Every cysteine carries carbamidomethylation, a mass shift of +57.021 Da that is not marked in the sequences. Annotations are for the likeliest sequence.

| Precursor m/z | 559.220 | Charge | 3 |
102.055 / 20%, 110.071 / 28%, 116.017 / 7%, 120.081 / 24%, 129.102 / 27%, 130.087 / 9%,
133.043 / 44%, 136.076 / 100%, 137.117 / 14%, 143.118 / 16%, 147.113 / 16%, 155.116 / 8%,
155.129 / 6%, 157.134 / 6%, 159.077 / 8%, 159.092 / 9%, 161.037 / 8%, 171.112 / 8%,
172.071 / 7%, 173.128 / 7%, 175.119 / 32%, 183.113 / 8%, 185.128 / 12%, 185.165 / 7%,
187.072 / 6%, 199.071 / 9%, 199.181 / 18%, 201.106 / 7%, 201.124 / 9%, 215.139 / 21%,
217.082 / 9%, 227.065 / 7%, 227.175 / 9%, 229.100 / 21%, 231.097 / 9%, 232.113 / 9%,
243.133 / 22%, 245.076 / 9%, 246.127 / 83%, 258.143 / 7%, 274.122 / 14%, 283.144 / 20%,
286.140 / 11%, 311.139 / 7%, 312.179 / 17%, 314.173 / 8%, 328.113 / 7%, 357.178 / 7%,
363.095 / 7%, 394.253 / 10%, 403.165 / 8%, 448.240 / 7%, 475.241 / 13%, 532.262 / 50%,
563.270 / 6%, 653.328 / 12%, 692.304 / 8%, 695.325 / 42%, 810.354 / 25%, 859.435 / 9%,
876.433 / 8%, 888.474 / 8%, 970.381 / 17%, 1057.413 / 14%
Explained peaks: 175.12 is y1 +R | 312.18 is y2 +H | 475.24 is y3 +Y | 532.26 is y4 +G | 695.33 is y5 +Y | 810.35 is y6 +D | 970.38 is y7 +C | 1057.41 is y8 +S | 274.12 is b2 +CL | 403.17 is b3 +E | 133.04 is a1 | 246.13 is a2 | 199.07 is internal DT-H2O | 215.14 is internal LE-CO | 217.08 is internal DT | 227.07 is internal ED-H2O | 243.13 is internal LE | 245.08 is internal ED | 363.10 is internal SCD | 102.06 is imm(E) | 110.07 is imm(H) | 136.08 is imm(Y)
Best match: CLEDTSCDYGYHR
Certainty: 99%
Monoisotopic mass: 1674.6403 Da; Share of listed intensity explained: 58%; Bonds covered: 10 of 12; Organism: Homo sapiens; Measured neutral mass: 1674.638 Da

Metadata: The sample under study is from Homo sapiens. Fragmentation = HCD.